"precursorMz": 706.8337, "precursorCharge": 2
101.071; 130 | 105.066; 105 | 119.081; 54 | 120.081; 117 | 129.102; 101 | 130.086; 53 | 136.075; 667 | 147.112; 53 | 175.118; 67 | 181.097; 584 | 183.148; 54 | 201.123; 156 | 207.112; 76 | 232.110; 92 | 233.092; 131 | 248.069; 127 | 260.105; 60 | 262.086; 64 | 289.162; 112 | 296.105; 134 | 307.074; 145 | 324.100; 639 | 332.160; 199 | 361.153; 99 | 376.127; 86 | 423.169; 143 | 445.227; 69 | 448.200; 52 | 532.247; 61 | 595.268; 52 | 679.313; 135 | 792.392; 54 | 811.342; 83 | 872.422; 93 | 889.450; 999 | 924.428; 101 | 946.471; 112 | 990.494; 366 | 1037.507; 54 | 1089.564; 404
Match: YC(cam)VTPIFNENR (99%)
Mods: carbamidomethylation on C2; Precursor mass error: -1.8 ppm; Backbone bonds with an ion: 8 of 10; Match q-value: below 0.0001; Protein match: Probable tubulin--tyrosine ligase PBY1 (PBY1, P38254); Order taken from the database: Y1-C2, N8-E9
Identified fragments:
imm. F: 120.08
imm. Y: 136.08
y1+: 175.12
int. VT: 201.12
int. C(cam)V-CO: 232.11
int. C(cam)V: 260.11
y2+: 289.16
a2+: 296.11
b2+: 324.10
int. C(cam)VT: 361.15
b3+: 423.17
y7++: 445.23
y4+: 532.25
y5+: 679.31
y6+: 792.39
y7-NH3+: 872.42
y7+: 889.45
y8+: 990.49
y9+: 1089.56

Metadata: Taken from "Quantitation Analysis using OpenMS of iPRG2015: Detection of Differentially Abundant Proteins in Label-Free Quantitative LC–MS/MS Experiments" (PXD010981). The sample was taken from Saccharomyces cerevisiae. Recorded for this sample: strain: S288c (ATCC 204508); material: tryptic digest of whole cells with spiked-in protein digests; spike-in mixture: sample 1. The protein sample was treated with trypsin for digestion. Spectra were acquired by HCD fragmentation; the instrument was Q Exactive.